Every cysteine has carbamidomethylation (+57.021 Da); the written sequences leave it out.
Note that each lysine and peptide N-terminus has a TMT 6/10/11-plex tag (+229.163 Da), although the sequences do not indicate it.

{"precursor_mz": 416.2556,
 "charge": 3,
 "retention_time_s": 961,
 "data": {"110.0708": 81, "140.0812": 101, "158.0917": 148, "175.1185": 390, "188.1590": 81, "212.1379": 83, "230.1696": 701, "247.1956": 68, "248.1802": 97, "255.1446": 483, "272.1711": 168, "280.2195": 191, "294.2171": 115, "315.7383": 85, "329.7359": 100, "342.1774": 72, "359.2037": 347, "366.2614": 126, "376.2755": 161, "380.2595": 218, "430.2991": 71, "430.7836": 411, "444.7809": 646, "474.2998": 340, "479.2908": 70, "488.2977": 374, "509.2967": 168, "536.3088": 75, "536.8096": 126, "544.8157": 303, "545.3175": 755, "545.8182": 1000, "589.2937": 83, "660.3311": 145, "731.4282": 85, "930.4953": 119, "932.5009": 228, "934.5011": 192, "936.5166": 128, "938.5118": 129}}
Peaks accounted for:
175.12,y1
272.17,y2
359.20,y3
589.29,y5
660.33,y6
294.22,b1 2+
329.74,b2 2+
380.26,b3 2+
444.78,b4 2+
488.30,b5 2+
158.09,y1-NH3
255.14,y2-NH3
342.18,y3-NH3
479.29,b5-H2O 2+
230.17,whole tag
Proposed peptide: KATESPR (prob. 0.99)
Modified residues: only the fixed ones; Elemental formula: C48[13C]8H97N13[15N]2O16; Theoretical neutral mass: 1245.7447 Da; Precursor mass error: +0.2 ppm; Share of listed intensity explained: 44%; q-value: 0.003; Measured neutral mass: 1245.745 Da

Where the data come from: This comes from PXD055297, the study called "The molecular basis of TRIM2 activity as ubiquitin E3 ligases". The study covers Homo sapiens and Mus musculus. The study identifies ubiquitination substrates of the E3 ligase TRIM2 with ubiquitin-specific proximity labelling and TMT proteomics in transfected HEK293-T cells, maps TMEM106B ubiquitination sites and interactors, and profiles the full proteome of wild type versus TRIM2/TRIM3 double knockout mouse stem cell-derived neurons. The sample: method: TMT isobaric labelling, high pH reversed-phase fractionation, nanoLC-MS/MS DDA; fraction: fraction 11. Proteins were proteolysed with trypsin. How were the ions fragmented? By HCD.